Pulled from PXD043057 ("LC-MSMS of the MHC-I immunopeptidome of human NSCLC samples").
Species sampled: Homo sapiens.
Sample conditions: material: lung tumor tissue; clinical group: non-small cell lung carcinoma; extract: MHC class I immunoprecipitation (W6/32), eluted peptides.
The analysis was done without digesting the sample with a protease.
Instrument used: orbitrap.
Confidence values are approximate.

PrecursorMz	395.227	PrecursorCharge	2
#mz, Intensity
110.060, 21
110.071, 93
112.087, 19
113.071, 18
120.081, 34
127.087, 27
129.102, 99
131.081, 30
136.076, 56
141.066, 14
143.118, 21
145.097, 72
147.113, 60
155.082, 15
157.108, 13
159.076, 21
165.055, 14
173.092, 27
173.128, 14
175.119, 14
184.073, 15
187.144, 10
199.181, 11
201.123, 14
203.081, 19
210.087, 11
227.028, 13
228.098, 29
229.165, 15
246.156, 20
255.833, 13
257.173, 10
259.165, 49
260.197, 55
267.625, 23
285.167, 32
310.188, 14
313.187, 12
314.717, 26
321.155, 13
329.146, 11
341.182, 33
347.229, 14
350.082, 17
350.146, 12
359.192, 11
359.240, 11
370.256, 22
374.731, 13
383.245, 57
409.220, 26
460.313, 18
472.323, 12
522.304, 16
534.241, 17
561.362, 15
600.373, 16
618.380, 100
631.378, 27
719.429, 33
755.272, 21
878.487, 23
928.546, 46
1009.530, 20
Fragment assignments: 147.113 -> y1; 260.197 -> y2; 347.229 -> y3; 460.313 -> y4; 631.378 -> y7; 159.076 -> b2; 129.102 -> y1-18; 141.066 -> b2-18; 131.081 -> a2
Plausible peptides: {"GTGGGISLK": "tentative, 45%", "GTVGQSLK": "doubtful, 30%", "SANGTVLK": "doubtful, 10%", "ASNVASIK": "doubtful, 5%"}
Observed mass: 788.439 Da